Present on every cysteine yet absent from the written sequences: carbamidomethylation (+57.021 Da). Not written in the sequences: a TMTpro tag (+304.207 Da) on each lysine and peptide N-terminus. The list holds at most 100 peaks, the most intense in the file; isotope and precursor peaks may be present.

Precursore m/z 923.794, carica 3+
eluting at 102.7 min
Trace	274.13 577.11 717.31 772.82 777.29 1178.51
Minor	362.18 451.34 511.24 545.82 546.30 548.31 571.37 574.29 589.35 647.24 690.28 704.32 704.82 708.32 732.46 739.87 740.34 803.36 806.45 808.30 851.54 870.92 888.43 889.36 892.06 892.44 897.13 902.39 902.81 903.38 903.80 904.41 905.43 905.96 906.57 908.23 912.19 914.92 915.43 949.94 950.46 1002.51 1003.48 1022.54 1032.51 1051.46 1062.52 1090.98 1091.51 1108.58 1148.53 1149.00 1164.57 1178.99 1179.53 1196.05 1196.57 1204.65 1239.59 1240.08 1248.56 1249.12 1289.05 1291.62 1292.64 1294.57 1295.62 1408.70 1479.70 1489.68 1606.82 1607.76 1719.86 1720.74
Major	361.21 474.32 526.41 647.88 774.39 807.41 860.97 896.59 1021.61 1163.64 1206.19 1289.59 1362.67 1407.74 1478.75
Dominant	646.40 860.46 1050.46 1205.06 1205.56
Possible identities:
  GADCVLTSGEIAQIM[+15.9949]EQGDLSVR - 0.99
Mods: oxidation on M15
Elemental formula: C108[13C]7H194N30[15N]2O42S2
Matched intensity: 58%
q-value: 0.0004
Taxon: Homo sapiens
Neutral mass: 2768.360 Da
Order not fixed by the main ion series: A2-D3, L6-T7, V22-R23
Annotated peaks: 274.13 y2, 361.21 y3, 474.32 y4, 589.35 y5, 646.40 y6, 774.39 y7, 903.38 y8, 1050.46 y9, 1163.64 y10, 1291.62 y11, 1362.67 y12, 803.36 y14^2, 1204.65 y22^2, 548.31 b3, 708.32 b4, 807.41 b5, 1021.61 b7, 1108.58 b8, 1294.57 b10, 647.88 b10^2, 1407.74 b11, 704.32 b11^2, 1478.75 b12, 739.87 b12^2, 1606.82 b13, 1719.86 b14, 860.46 b14^2, 1062.52 b17^2, 1090.98 b18^2, 1149.00 b19^2, 1205.56 b20^2, 1248.56 b21^2, 571.37 y5-H2O, 1032.51 y9-H2O, 851.54 b14-H2O^2, 1239.59 b21-H2O^2, 647.24 y6+i, 808.30 b5+i, 1022.54 b7+i, 1051.46 y9+i, 1164.57 y10+i, 1292.64 y11+i, 1295.62 b10+i, 1408.70 b11+i, 1479.70 b12+i, 1607.76 b13+i, 1720.74 b14+i

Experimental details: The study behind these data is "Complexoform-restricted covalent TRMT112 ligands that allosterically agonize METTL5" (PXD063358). The sample originates from Homo sapiens. Sample details: strain: Ramos; material: cells; extract: streptavidin enrichment of probe-labelled proteins (protein-directed ABPP); method: TMT multiplex, MS3, Orbitrap; multiplexed conditions: DMSO or competitors FWG-1A, FWG-1B, FWG-2A, FWG-2B (50 µM, 3 h) followed by alkyne probes FWG-3A, FWG-3B, FWG-4A, FWG-4B (10 µM, 1 h); fraction: 05. The peptides come from proteins digested with trypsin. The experiment used CID for fragmentation. Fragment m/z values are accurate only to about 0.5.